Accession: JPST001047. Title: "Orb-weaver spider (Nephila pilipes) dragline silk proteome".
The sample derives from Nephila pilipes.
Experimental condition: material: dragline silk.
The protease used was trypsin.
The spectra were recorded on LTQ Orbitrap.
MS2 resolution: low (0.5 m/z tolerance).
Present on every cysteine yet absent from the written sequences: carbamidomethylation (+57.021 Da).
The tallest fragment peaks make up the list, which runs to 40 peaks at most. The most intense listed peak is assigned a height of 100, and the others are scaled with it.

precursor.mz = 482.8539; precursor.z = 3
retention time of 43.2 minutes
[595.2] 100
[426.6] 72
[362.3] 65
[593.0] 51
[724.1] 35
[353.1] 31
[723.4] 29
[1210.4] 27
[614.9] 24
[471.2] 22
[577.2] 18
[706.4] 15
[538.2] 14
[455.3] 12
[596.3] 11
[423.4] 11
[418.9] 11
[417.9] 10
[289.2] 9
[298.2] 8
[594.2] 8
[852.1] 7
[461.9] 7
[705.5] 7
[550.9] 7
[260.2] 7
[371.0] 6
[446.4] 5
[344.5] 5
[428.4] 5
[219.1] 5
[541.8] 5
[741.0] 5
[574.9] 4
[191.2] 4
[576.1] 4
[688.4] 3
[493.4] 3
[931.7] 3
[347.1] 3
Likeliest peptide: SMQDMMQGDTM[+15.9949]R
Estimated confidence: 0.99
Molecular formula: C53H91N17O22S4; Calculated mass: 1445.5407 Da; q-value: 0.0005; Protein match: Major ampullate spidroin 3C variant 1 (MaSp3C1, A0A8X6USJ2); Protein positions: 23-34; Protein's organism: Nephila pilipes; Neutral mass: 1445.540 Da; Peptide ends: one end was not made by the enzyme
Interpreted peaks:
423.4 y3
538.2 y4
595.2 y5
298.2 y5(2+)
723.4 y6
362.3 y6(2+)
493.4 y8(2+)
550.9 y9(2+)
614.9 y10(2+)
219.1 b2
347.1 b3
461.9 b4
593.0 b5
724.1 b6
852.1 b7
426.6 b7(2+)
455.3 b8(2+)
577.2 y5-H2O
541.8 y9-H2O(2+)
1210.4 y10-H2O
417.9 b7-H2O(2+)
191.2 a2
418.9 y7-H2O(2+) or y7-NH3(2+)
596.3 y5 13C